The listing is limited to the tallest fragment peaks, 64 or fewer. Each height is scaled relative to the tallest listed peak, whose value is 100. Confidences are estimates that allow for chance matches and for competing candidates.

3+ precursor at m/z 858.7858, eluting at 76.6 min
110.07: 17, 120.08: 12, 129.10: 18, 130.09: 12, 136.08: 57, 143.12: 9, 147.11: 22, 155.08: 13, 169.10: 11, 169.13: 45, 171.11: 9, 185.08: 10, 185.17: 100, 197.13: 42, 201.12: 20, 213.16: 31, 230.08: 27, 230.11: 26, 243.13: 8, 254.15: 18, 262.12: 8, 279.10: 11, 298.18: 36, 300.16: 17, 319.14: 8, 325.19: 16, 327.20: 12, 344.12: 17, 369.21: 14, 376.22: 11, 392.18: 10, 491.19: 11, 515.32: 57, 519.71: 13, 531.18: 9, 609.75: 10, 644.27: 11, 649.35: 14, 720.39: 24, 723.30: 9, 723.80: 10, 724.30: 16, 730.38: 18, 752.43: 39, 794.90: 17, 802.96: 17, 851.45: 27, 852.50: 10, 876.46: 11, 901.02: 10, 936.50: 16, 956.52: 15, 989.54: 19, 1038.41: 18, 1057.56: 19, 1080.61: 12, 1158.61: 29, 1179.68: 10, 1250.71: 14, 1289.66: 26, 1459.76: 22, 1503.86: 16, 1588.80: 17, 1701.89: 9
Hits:
#1 VINDNFGIIEGLMTTVHATTATQK: 90%
Modified residues: none
Formula: C112H184N30O37S
Calculated mass: 2573.3159 Da
Mass error: +7.6 ppm
Stretches of unproven order: V1-I2, D4-F6, G7-I8, G11-L12, V16-H17, T19-A21, T22-Q23
Identified fragments: 110.07 = immonium H, 120.08 = immonium F, 129.10 = y1-H2O, 130.09 = y1-NH3, 147.11 = y1, 185.17 = a2, 213.16 = b2, 300.16 = IEG internal, 319.14 = NFG internal, 327.20 = b3, 344.12 = NDN internal, 376.22 = y3, 491.19 = NDNF internal, 649.35 = y6, 720.39 = y7, 730.38 = y14^2, 794.90 = y15^2, 851.45 = y16^2, 936.50 = y18^2, 956.52 = y9, 1057.56 = y10, 1158.61 = y11, 1289.66 = y12, 1459.76 = y14, 1588.80 = y15, 1701.89 = y16

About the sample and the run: Protease: trypsin. Peptides were fragmented with HCD.